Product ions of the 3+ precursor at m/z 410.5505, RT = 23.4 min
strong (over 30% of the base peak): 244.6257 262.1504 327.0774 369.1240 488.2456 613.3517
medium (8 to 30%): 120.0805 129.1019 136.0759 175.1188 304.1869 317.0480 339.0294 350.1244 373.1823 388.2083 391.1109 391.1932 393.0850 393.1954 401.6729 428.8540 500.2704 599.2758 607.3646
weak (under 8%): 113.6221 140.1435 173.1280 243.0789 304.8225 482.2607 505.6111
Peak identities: y1 (175.1188), y2 (262.1504), y3 (391.1932), y4 (488.2456), y4²⁺ (244.6257), b4 (500.2704), b5 (613.3517), y3-H2O (373.1823), y5-H2O (599.2758), b4-H2O (482.2607)
Possible sequences:
1. KLEELEPESR [near certain]
Calculated monoisotopic mass: 1228.6299 Da; Precursor neutral mass: 1228.630 Da; Residues whose order the peaks leave open: K1-E4

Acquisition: Proteolysis: trypsin. Instrument used: Orbitrap Fusion Lumos. Fragmentation used: HCD.